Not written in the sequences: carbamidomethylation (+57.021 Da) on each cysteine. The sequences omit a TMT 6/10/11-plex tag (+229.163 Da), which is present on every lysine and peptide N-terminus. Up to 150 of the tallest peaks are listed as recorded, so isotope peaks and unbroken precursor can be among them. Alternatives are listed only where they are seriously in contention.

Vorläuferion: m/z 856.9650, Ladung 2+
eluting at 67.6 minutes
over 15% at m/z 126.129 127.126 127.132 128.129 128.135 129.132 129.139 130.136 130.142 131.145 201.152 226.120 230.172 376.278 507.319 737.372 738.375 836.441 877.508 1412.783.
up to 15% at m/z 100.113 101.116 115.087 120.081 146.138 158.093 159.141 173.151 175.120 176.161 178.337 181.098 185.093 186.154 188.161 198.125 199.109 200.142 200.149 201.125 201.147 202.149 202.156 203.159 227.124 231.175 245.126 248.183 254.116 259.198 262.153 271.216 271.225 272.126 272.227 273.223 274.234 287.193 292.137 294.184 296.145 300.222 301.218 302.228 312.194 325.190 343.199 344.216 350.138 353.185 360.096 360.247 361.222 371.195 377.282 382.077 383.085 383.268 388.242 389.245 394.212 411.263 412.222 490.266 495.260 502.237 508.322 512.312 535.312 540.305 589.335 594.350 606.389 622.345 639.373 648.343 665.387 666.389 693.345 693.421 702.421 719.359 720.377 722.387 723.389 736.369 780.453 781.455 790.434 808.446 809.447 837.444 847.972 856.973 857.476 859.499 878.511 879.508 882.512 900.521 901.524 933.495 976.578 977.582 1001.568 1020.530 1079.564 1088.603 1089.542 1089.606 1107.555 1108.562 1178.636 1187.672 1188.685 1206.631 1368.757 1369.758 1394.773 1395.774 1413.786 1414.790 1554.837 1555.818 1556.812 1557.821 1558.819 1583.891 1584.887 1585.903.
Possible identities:
* GTFSDVPSSVMK 0.99
Calculated mass: 1711.9221 Da
Precursor error: -3.9 ppm
Cleavages seen: 11 of 11
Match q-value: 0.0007
Observed mass: 1711.915 Da
Stretches of unproven order: none
Annotated peaks: imm(F) 120.081, reporter ion 126.129, reporter ion 127.126, reporter ion 127.132, reporter ion 128.129, reporter ion 128.135, reporter ion 129.132, reporter ion 129.139, reporter ion 130.136, reporter ion 130.142, reporter ion 131.145, internal-PS 185.093, whole tag 230.172, whole tag 13C 231.175, internal-PSS-H2O 254.116, a1 259.198, internal-PSS 272.126, b1 287.193, internal-FSD 350.138, a2 360.247, internal-VPSS 371.195, y1 376.278, y1 13C 377.282, b2 388.242, b2 13C 389.245, internal-PSSVM 502.237, y2 507.319, y2 13C 508.322, b3 535.312, a4 594.350, y3 606.389, b4 622.345, y4 693.421, b5-H2O 719.359, b5 737.372, b5 13C 738.375, y5 780.453, y5 13C 781.455, a6 808.446, a6 13C 809.447, b6 836.441, b6 13C 837.444, precursor-H2O^2 847.972, precursor^2 856.973, precursor^2 13C 857.476, y6-H2O 859.499, y6 877.508, y6 13C 878.511, y6 13C2 879.508, b7 933.495, y7 976.578, y7 13C 977.582, b8 1020.530, a9 1079.564, b9-H2O 1089.542, b9 1107.555, b9 13C 1108.562, y9 1178.636, b10 1206.631

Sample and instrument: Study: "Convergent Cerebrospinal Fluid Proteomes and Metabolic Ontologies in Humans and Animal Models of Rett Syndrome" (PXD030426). Organisms in this study: Homo sapiens and Rattus norvegicus. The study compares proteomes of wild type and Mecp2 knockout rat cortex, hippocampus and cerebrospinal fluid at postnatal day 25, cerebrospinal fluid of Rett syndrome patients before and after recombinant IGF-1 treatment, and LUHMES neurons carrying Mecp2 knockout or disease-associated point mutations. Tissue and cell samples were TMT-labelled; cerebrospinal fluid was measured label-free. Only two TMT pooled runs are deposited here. Digestion of the proteins employed trypsin. The fragmentation method was HCD, and the measurements were made on Orbitrap Fusion Lumos.